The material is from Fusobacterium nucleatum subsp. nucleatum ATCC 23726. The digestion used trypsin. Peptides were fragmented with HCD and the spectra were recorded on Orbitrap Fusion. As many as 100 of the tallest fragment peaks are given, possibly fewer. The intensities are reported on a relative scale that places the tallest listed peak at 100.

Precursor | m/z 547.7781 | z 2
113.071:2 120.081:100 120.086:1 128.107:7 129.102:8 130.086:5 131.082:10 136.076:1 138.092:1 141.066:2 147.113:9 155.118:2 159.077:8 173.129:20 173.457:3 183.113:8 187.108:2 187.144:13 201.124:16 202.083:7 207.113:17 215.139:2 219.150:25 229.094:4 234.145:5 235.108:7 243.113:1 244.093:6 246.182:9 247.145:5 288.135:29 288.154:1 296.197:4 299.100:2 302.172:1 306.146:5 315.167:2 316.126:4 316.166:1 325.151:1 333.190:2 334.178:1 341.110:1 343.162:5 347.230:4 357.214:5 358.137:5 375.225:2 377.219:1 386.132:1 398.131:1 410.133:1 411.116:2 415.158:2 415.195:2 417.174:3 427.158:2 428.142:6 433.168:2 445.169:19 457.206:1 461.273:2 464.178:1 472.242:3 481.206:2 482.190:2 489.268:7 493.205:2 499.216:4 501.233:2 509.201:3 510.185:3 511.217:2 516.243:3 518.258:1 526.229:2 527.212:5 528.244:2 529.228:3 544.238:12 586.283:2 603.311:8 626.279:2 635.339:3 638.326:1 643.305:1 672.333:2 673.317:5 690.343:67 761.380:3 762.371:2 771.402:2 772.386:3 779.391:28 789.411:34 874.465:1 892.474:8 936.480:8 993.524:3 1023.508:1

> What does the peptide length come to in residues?
The peptide has 10 residues.

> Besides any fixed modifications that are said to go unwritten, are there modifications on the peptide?
No, none to report.

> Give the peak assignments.
imm(F) = 120.081, y(6)+ = 690.343, y(7)+ = 789.411, b(3)-H2O+ = 288.135, internal FV-CO = 219.150, internal SNNE = 445.169, internal SF-CO = 207.113, a(2)+ = 131.082, y(1)+ = 147.113, y(2)+ = 246.182, y(1)-H2O+ = 129.102, y(8)+ = 936.480, b(2)+ = 159.077, y(5)+ = 603.311, internal SF = 235.108, internal SN = 202.083, y(4)+ = 489.268, internal NE = 244.093, internal NEV = 343.162, b(3)+ = 306.146, y(6)-NH3+ = 673.317, y(3)-H2O+ = 357.214, internal NNE = 358.137, y(1)-NH3+ = 130.086, internal FV = 247.145, internal SNN = 316.126, internal NN = 229.094, y(7)-NH3+ = 772.386, y(4)-NH3+ = 472.242, y(3)+ = 375.225, y(6)-H2O+ = 672.333, y(7)-H2O+ = 771.402, b(2)-H2O+ = 141.066, internal VSNN = 415.195, internal VS = 187.108, y(5)-NH3+ = 586.283, internal NNEV = 457.206, y(9)+ = 1023.508, internal SFV = 334.178, internal NEV-H2O = 325.151, internal SFV-H2O = 316.166

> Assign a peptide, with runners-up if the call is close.
ASFVSNNEVK (confidence 99%)
Probably mixed in: VTISGSSNLSK, charge 2, m/z 546.80; its peaks: b(2)+ = 201.124, y(2)+ = 234.145, y(3)+ = 347.230, y(4)+ = 461.273, y(6)+ = 635.339, y(8)+ = 779.391, y(9)+ = 892.474, y(10)+ = 993.524